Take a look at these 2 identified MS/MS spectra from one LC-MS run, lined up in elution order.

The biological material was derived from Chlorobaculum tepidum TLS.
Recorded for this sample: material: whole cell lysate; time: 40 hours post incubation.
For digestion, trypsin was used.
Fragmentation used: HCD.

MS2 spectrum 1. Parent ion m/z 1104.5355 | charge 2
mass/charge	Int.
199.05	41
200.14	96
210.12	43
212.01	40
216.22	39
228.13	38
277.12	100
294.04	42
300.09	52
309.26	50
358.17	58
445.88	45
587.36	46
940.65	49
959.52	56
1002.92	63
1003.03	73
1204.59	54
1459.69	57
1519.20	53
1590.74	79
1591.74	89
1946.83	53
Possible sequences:
#1 QVFEIMQQDEATAEAIVER as its M+1 isotope - 90%
Fragment matches:
mz,ion
200.14,a2
210.12,b2-H2O
228.13,b2
358.17,b3-NH3
959.52,y9
1459.69,y13
1590.74,y14
1591.74,y14 isotope

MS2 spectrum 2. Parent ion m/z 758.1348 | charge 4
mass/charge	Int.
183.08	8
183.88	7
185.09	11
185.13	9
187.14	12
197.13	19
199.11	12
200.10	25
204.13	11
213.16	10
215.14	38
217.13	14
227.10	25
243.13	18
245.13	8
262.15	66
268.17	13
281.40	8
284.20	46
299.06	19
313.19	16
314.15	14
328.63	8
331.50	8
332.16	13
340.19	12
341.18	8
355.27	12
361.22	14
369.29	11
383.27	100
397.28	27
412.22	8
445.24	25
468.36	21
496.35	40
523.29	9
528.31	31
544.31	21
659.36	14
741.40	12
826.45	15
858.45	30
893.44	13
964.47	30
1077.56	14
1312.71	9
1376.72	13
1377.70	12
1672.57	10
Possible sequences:
#1 EIAQVGTISANNDPEIGELIAEAM[Oxidation]DKVGK as its M+1 isotope - 90%
Fragment matches:
mz,ion
204.13,y2
215.14,a2
243.13,b2
313.19,int. IAQ
340.19,int. PEI
523.29,b5-H2O
528.31,y5-H2O
826.45,y16-CH4SO++
858.45,y16++
893.44,y8
964.47,y9
1077.56,y10
1312.71,y13-CH4SO
1376.72,y13